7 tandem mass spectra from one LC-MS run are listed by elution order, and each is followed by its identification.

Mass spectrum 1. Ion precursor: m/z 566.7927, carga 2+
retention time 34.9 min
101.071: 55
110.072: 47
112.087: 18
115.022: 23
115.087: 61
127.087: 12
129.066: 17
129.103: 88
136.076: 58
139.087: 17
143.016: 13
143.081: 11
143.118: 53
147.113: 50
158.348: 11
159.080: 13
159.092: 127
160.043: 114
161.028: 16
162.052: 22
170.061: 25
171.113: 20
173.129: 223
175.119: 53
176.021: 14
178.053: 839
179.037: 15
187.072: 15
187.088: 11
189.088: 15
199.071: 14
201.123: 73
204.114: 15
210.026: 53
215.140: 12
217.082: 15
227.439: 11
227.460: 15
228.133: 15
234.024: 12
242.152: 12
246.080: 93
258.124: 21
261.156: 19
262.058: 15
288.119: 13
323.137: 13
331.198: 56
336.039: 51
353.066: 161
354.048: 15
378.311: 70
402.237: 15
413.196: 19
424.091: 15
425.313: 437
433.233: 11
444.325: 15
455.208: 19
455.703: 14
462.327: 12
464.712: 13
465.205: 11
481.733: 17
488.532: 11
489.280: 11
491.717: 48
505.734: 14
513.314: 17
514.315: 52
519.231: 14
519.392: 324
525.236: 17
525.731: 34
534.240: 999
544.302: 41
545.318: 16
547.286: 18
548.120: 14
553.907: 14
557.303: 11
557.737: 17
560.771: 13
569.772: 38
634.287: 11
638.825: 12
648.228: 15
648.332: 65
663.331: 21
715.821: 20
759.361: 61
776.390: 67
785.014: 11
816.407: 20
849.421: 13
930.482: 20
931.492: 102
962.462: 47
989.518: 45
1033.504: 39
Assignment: VAWQTNTANK
Assignment confidence: strong, 90%
Modified residues: none
Monoisotopic mass: 1131.5673 Da
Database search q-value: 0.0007
Protein: Putative bulb-type lectin domain-containing protein (RchiOBHm_Chr5g0031081, A0A2P6QA46)
What each peak is: 159.092 is Imm-W, 129.103 is y(1)-H2O, 776.390 is y(7), 648.332 is y(6), 759.361 is y(7)-NH3, 101.071 is Imm-Q, 143.118 is a(2), 147.113 is y(1), 962.462 is y(8), 1033.504 is y(9), 171.113 is b(2), 261.156 is y(2), 547.286 is y(5), 481.733 is y(8)(2+)

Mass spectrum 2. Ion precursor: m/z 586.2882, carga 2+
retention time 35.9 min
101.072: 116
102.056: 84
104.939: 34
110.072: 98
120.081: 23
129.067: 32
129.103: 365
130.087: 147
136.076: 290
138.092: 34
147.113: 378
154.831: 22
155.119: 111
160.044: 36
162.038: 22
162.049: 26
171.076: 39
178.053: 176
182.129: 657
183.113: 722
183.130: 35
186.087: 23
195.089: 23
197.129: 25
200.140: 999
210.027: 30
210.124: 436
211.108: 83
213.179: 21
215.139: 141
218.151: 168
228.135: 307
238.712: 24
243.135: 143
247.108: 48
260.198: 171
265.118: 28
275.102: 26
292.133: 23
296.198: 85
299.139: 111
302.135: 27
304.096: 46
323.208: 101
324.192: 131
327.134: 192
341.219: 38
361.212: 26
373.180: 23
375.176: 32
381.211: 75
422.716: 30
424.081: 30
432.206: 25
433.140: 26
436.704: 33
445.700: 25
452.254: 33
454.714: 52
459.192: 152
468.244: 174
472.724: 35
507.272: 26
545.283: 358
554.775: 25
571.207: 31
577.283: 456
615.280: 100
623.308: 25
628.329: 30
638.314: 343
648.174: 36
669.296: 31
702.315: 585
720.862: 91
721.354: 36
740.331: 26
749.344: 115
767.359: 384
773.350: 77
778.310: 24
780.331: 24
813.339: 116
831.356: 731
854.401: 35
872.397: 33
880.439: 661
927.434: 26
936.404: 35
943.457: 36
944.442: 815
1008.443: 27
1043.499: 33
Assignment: QVIESM[+15.9949]SYAK
Assignment confidence: very strong, 99%
Modified residues: oxidation on M6
Monoisotopic mass: 1170.5591 Da
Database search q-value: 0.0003
Protein: Beta-hexosaminidase (RchiOBHm_Chr1g0365681, A0A2P6SK26)
What each peak is: 200.140 is a(2), 944.442 is y(8), 831.356 is y(7), 880.439 is y(8)-CH4SO, 702.315 is y(6), 577.283 is precursor-H2O(2+), 210.124 is b(2)-H2O, 767.359 is y(7)-CH4SO, 147.113 is y(1), 129.103 is y(1)-H2O, 638.314 is y(6)-CH4SO, 228.135 is b(2), 136.076 is Imm-Y, 468.244 is y(4), 218.151 is y(2), 130.087 is y(1)-NH3, 243.135 is int. IE, 215.139 is int. IE-CO, 324.192 is b(3)-NH3, 813.339 is y(7)-H2O, 101.072 is a(1), 299.139 is y(5)-H2O(2+), 323.208 is b(3)-H2O, 615.280 is y(5), 102.056 is Imm-E, 211.108 is b(2)-NH3, 773.350 is b(7)-H2O, 381.211 is y(3), 341.219 is b(3), 472.724 is y(8)(2+), 452.254 is b(4)-H2O, 1008.443 is b(9)-NH3

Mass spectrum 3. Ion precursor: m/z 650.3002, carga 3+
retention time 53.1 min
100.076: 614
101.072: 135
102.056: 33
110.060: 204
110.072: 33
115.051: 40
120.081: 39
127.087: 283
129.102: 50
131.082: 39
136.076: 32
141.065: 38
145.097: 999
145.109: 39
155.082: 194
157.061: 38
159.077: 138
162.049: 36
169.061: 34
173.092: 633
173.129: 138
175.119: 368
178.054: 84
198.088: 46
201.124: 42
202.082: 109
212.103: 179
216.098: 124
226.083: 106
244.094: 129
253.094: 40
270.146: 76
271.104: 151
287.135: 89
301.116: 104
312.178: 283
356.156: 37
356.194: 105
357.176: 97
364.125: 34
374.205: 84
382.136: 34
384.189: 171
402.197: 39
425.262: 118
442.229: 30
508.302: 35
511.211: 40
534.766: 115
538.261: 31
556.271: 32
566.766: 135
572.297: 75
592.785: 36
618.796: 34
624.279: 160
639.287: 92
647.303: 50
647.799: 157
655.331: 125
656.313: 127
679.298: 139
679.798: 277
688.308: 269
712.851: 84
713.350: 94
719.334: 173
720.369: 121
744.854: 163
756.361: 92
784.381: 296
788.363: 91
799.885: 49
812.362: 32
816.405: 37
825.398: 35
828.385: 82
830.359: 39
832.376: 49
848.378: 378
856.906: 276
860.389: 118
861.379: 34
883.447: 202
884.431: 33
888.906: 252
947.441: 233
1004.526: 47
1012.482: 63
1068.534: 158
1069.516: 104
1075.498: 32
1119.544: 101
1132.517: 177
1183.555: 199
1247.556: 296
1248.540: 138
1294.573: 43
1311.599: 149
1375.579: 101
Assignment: ATGGSSIQDGQVEM[+15.9949]M[+15.9949]LHR
Assignment confidence: very strong, 99%
Modified residues: oxidation on M14 and oxidation on M15
Monoisotopic mass: 1947.8779 Da
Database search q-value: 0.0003
Protein: Alpha-mannosidase (RchiOBHm_Chr2g0099201, A0A2P6RLT0)
What each peak is: 145.097 is a(2), 173.092 is b(2), 848.378 is y(6), 175.119 is y(1), 1247.556 is y(10), 784.381 is y(6)-CH4SO, 312.178 is y(2), 679.798 is y(11)-NH3(2+), 856.906 is y(16)-CH4SO(2+), 688.308 is y(11)(2+), 888.906 is y(16)(2+), 947.441 is y(7), 883.447 is y(7)-CH4SO, 1183.555 is y(10)-CH4SO, 155.082 is b(2)-H2O, 212.103 is b(3)-H2O, 1132.517 is y(9), 719.334 is y(5), 744.854 is y(12)(2+), 624.279 is y(10)(2+), 679.298 is y(11)-H2O(2+), 159.077 is int. TG, 173.129 is int. SI-CO, 101.072 is Imm-Q, 566.766 is y(9)(2+), 244.094 is int. QD, 656.313 is y(11)-CH4SO(2+), 655.331 is y(5)-CH4SO, 216.098 is int. TGG, 860.389 is y(15)(2+), 425.262 is y(3), 534.766 is y(9)-CH4SO(2+), 202.082 is int. GGS, 301.116 is int. QDG, 357.176 is int. IQD, 713.350 is y(12)-CH4SO(2+)+i, 788.363 is y(13)(2+), 287.135 is b(4), 712.851 is y(12)-CH4SO(2+), 572.297 is y(4), 198.088 is int. TGG-H2O, 201.124 is int. SI, 115.051 is int. GG, 830.359 is y(6)-H2O, 131.082 is int. TG-CO, 141.065 is int. TG-H2O, 356.156 is b(5)-H2O, 508.302 is y(4)-CH4SO, 102.056 is Imm-E, 110.072 is Imm-H, 556.271 is b(7)-H2O, 1075.498 is y(8), 538.261 is y(8)(2+)

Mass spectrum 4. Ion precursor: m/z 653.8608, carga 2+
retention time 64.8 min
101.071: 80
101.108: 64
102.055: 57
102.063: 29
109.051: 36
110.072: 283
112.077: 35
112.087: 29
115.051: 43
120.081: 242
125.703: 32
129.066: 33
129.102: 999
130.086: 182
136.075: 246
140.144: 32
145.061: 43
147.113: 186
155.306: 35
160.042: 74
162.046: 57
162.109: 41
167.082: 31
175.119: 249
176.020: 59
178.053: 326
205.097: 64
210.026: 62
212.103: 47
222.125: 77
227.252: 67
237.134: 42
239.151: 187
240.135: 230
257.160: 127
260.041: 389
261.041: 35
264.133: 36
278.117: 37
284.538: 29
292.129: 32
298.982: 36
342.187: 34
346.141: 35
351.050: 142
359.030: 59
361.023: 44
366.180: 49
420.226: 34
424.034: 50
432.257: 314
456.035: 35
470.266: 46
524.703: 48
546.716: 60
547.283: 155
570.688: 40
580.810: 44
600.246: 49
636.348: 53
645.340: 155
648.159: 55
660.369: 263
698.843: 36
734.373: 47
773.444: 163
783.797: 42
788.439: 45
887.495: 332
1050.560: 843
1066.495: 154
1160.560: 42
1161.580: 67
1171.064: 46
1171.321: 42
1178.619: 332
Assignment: KQYNLIDAVSR
Assignment confidence: very strong, 99%
Modified residues: none
Monoisotopic mass: 1305.7041 Da
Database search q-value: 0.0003
Protein: Putative laccase (RchiOBHm_Chr6g0279531, A0A2P6PT18)
What each peak is: 1050.560 is y(9), 887.495 is y(8), 1178.619 is y(10), 432.257 is y(4), 660.369 is y(6), 175.119 is y(1), 136.075 is Imm-Y, 240.135 is b(2)-NH3, 239.151 is b(2)-H2O, 547.283 is y(5), 645.340 is precursor-NH3(2+), 257.160 is b(2), 101.071 is Imm-Q, 101.108 is a(1), 580.810 is y(10)-H2O(2+), 264.133 is int. QY-CO, 420.226 is b(3), 292.129 is int. QY, 112.087 is Imm-R-NH3

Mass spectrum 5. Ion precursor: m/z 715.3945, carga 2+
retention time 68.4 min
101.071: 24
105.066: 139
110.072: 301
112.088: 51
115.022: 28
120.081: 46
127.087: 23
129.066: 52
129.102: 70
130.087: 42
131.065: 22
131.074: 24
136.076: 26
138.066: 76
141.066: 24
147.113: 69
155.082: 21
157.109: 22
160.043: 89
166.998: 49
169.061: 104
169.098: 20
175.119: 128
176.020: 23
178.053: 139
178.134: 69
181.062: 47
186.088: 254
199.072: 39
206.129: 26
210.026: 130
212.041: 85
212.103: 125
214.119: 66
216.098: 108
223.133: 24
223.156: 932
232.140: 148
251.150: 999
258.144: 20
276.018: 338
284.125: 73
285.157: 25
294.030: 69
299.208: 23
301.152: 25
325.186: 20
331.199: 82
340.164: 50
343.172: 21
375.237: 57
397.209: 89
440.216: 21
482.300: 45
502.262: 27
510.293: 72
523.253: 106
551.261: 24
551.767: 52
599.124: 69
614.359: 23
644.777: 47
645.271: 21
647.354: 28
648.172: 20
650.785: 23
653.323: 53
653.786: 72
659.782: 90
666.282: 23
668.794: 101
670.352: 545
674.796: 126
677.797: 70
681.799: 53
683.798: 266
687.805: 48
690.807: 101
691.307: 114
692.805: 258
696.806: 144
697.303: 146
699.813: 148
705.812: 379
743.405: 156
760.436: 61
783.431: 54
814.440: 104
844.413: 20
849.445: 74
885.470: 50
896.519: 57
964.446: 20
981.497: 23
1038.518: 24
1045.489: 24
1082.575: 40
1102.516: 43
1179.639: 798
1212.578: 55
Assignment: HLPADLLPAGNPSK
Assignment confidence: very strong, 99%
Modified residues: none
Monoisotopic mass: 1428.7725 Da
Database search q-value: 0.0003
What each peak is: 251.150 is b(2), 223.156 is a(2), 1179.639 is y(12), 670.352 is y(7), 110.072 is Imm-H, 397.209 is int. LPAD, 331.199 is y(3), 284.125 is int. PAD, 510.293 is int. PADLL, 129.102 is y(1)-H2O, 147.113 is y(1), 760.436 is b(7), 896.519 is y(9), 783.431 is y(8), 653.323 is y(7)-NH3, 340.164 is int. PAGN, 130.087 is y(1)-NH3, 1082.575 is y(11), 647.354 is b(6), 502.262 is y(5)

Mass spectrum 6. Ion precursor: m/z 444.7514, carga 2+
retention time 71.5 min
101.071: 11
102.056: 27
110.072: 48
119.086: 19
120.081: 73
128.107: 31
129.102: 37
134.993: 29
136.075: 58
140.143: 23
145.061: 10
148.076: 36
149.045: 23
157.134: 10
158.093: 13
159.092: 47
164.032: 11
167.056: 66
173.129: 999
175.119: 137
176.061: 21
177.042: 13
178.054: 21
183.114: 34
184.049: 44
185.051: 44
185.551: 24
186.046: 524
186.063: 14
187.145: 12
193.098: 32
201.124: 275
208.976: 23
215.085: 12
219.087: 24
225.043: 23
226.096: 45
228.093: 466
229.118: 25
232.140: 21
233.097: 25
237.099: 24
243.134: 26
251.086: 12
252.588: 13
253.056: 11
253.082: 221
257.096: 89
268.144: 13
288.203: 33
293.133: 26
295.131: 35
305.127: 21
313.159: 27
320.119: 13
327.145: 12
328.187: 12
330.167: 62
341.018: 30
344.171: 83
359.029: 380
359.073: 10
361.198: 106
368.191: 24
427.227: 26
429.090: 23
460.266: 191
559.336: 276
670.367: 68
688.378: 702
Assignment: SLEVVWR
Assignment confidence: strong, 95%
Modified residues: none
Monoisotopic mass: 887.4865 Da
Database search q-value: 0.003
What each peak is: 173.129 is a(2), 688.378 is y(5), 559.336 is y(4), 201.124 is b(2), 460.266 is y(3), 175.119 is y(1), 361.198 is y(2), 344.171 is y(2)-NH3, 670.367 is y(5)-H2O, 330.167 is b(3), 159.092 is Imm-W, 183.114 is b(2)-H2O, 102.056 is Imm-E, 243.134 is int. LE, 229.118 is int. EV, 158.093 is y(1)-NH3, 328.187 is int. EVV

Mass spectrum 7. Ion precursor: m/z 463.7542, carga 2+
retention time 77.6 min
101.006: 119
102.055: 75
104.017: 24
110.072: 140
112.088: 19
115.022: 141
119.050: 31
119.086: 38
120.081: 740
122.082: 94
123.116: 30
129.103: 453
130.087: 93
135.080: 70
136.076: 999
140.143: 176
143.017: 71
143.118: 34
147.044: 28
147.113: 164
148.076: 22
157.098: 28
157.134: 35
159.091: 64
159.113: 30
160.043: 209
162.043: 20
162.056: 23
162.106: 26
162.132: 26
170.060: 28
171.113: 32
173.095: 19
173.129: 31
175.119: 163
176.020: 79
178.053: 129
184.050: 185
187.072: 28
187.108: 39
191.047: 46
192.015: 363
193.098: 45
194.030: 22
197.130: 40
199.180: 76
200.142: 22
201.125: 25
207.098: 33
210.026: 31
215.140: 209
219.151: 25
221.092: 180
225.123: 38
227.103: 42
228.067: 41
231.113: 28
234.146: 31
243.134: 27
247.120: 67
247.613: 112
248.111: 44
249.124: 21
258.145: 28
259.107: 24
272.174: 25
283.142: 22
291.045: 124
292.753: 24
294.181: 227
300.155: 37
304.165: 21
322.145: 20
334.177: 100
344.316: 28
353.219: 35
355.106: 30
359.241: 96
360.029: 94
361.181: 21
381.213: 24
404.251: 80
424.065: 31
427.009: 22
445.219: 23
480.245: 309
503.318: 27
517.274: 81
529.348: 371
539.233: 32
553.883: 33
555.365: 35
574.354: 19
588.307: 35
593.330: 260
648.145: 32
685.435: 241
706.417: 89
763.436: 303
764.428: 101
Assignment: YGLIGEFK
Assignment confidence: very strong, 99%
Modified residues: none
Monoisotopic mass: 925.4909 Da
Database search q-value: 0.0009
Protein: Xylose isomerase (RchiOBHm_Chr4g0403601, A0A2P6QTL4)
What each peak is: 136.076 is Imm-Y, 120.081 is Imm-F, 129.103 is y(1)-H2O, 480.245 is y(4), 763.436 is y(7), 593.330 is y(5), 294.181 is y(2), 221.092 is b(2), 147.113 is y(1), 334.177 is b(3), 130.087 is y(1)-NH3, 706.417 is y(6), 102.055 is Imm-E, 193.098 is a(2)
Likely also present: ELGVGIALR, charge 2, m/z 464.29; its peaks: 175.119 is y(1), 243.134 is b(2), 300.155 is b(3), 359.241 is y(3), 529.348 is y(5), 685.435 is y(7)

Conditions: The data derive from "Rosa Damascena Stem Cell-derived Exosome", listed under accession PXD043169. Taxon: Rosa x damascena. Proteomic profiling of exosomes derived from Rosa damascena stem cells. Exosome proteins were separated by SDS-PAGE and the gel was cut into molecular-weight fractions that were digested and analysed by LC-MS/MS. Sample details: material: stem cell-derived exosome; extract: SDS-PAGE in-gel tryptic digest. Proteins were proteolysed with trypsin. Acquisition was done on Q Exactive.